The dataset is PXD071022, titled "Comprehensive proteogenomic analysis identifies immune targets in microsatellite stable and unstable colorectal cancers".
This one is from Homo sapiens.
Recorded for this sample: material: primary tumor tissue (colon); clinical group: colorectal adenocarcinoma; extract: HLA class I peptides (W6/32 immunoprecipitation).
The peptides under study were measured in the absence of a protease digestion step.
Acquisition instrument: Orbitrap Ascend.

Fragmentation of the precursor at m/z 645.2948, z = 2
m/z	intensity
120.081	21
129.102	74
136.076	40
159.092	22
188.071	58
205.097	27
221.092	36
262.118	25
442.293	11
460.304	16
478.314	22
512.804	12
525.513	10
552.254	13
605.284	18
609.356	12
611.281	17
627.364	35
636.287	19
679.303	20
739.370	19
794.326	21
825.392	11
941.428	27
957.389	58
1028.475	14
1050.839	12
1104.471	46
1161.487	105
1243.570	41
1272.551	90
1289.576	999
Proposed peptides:
#1 KGFYDKDSSGW, 99%
Modifications: none
Elemental formula: C59H80N14O19
Theoretical neutral mass: 1288.5724 Da
Precursor error: +2.0 ppm
Matched intensity: 76%
Protein's organism: Homo sapiens
Peak annotations: 120.081 [Imm-F], 136.076 [Imm-Y], 159.092 [Imm-W], 205.097 [y1], 262.118 [y2], 611.281 [b5], 636.287 [p-H2O 2+], 679.303 [y6], 739.370 [b6], 794.326 [y7], 941.428 [b8], 957.389 [y8], 1028.475 [b9], 1104.471 [y9], 1161.487 [y10], 1289.576 [p]